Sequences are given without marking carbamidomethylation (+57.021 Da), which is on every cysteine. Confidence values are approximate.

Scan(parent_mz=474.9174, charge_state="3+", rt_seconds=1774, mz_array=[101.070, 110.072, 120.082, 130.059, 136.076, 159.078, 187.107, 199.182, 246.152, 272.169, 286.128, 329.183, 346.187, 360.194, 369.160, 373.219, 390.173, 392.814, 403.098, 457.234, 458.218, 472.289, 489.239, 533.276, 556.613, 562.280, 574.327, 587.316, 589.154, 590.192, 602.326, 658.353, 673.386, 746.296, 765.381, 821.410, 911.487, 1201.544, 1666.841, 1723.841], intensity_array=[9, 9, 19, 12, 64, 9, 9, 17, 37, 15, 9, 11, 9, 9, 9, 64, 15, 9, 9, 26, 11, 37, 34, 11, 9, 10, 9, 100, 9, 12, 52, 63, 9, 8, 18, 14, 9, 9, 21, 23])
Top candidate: IVM(+15.99)ELYADVTPR
Confidence in the match: 99%
Precursor mass error: +5.6 ppm | Explained intensity: 57% | Bonds covered: 8 of 11 | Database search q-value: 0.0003 | Protein: Peptidyl-prolyl cis-trans isomerase (E5676_scaffold106G00830, A0A5A7U8B9) | Protein positions: 20-31 | Species: Cucumis melo | Observed mass: 1421.730 Da
What each peak is:
ion	m/z
imm(Y)	136.076
y2	272.169
b3	360.194
y3	373.219
y4	472.289
b4	489.239
a5	574.327
y5	587.316
b5	602.326
y6	658.353
b6	765.381
y7	821.410

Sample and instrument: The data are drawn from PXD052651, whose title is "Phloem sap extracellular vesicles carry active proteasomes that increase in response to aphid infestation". Sample species: Cucumis melo var. momordica. Sample conditions: material: phloem sap extracellular vesicles. Enzyme used for proteolysis: trypsin. The data come from TripleTOF 5600.